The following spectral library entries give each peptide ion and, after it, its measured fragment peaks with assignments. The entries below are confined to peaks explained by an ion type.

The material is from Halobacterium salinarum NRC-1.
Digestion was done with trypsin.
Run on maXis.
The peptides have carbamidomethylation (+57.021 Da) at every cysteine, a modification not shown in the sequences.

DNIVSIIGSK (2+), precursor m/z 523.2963
604.366 <1000> "y6"
703.436 <968> "y7"
230.077 <945> "b2"
291.165 <469> "y3"
404.247 <179> "y4"
685.423 <106> "y7-H2O"
315.168 <104> "a3"
273.154 <83> "y3-H2O"
Reliability: almost certain